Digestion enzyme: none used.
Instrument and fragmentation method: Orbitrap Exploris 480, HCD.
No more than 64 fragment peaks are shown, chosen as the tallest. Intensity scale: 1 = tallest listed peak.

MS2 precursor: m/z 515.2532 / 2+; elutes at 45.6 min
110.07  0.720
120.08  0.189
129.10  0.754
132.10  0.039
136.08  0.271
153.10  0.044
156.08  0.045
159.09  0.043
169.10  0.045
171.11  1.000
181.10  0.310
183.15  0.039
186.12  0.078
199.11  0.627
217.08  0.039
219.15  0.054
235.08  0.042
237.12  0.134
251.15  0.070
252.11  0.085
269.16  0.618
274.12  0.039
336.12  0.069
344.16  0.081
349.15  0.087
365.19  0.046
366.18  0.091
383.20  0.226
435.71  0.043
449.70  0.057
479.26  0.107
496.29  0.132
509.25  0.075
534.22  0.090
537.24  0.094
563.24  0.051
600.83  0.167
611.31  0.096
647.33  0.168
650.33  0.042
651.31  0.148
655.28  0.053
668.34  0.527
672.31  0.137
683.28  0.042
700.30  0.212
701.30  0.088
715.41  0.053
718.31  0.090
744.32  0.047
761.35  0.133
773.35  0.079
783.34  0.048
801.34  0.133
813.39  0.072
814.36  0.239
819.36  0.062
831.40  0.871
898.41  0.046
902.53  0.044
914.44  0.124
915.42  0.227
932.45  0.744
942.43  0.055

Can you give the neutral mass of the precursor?
Mass (neutral) 1028.492 Da, computed as (m/z − 1.00728) × 2.

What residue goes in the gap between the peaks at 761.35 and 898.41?
Difference 137.06, in line with histidine (H) (residue mass 137.06).

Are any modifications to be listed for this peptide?
No, none.

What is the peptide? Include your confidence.
PTYGDLNHL (confidence 99%)

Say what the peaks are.
110.07 Imm-H, 132.10 y1, 136.08 Imm-Y, 171.11 a2, 181.10 b2-H2O, 199.11 b2, 251.15 y2-H2O, 252.11 int. NH, 269.16 y2, 336.12 int. YGD, 344.16 b3-H2O, 365.19 y3-H2O, 366.18 y3-NH3, 383.20 y3, 479.26 y4-NH3, 496.29 y4, 534.22 b5, 611.31 y5, 650.33 y6-H2O, 651.31 y6-NH3, 668.34 y6, 744.32 b7-NH3, 761.35 b7, 813.39 y7-H2O, 831.40 y7, 898.41 b8, 914.44 y8-H2O, 915.42 y8-NH3, 932.45 y8

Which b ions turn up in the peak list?
b2, b5, b7 and b8.